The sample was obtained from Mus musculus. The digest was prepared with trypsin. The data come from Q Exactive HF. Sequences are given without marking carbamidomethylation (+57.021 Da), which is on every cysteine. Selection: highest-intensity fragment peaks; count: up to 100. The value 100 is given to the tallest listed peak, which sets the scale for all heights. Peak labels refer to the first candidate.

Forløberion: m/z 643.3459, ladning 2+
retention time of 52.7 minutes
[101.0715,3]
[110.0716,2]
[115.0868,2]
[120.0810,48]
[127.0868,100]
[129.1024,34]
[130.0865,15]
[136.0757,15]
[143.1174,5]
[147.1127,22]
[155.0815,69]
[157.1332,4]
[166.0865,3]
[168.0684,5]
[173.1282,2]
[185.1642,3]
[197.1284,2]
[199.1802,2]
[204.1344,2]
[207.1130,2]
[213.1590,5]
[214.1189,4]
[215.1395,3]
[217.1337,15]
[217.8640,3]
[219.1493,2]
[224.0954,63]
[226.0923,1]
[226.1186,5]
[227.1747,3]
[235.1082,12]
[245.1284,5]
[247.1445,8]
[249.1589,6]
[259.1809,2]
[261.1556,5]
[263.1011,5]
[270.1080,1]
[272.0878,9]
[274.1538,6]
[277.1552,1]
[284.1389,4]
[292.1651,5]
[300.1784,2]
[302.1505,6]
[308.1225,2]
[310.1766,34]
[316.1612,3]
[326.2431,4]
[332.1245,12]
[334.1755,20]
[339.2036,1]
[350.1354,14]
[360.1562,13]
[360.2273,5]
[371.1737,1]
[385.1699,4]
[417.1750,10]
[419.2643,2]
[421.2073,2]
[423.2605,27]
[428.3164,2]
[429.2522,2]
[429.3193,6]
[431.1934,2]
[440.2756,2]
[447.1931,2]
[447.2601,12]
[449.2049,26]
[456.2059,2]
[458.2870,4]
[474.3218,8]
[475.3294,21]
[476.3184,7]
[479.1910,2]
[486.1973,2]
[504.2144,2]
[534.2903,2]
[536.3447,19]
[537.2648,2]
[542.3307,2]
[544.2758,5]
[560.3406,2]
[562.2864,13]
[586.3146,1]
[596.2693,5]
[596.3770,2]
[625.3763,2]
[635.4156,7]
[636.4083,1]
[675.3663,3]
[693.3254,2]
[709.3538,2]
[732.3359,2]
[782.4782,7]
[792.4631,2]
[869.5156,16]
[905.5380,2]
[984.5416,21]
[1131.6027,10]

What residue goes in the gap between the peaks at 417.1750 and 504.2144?
Between the peaks lies a gap of 87.0394, matching serine (S), for which the residue mass is 87.0320.

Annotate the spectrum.
120.0810 F immonium; 127.0868 a2+; 129.1024 y1-H2O+; 130.0865 y1-NH3+; 136.0757 Y immonium; 147.1127 y1+; 155.0815 b2+; 185.1642 int(VI-CO); 199.1802 int(IL-CO); 207.1130 int(SF-CO); 213.1590 int(VI); 217.1337 int(PF-CO); 219.1493 int(FV-CO); 227.1747 int(IL); 235.1082 int(SF); 245.1284 int(PF); 247.1445 int(FV); 249.1589 int(LY-CO); 263.1011 int(FD); 274.1538 a3+; 277.1552 int(LY); 284.1389 b3-H2O+; 292.1651 y2-H2O+; 302.1505 b3+; 310.1766 y2+; 326.2431 int(VIL); 332.1245 int(FDS-H2O); 334.1755 int(SFV); 350.1354 int(FDS); 360.1562 int(PFD); 360.2273 int(FVI); 417.1750 b4+; 423.2605 y3+; 447.2601 int(SFVI); 449.2049 int(DSFV); 486.1973 b5-H2O+; 504.2144 b5+; 536.3447 y4+; 635.4156 y5+; 693.3254 int(PFDSFV); 732.3359 b7-H2O+; 782.4782 y6+; 869.5156 y7+; 984.5416 y8+; 1131.6027 y9+

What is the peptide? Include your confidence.
- GPFDSFVILYK (99%)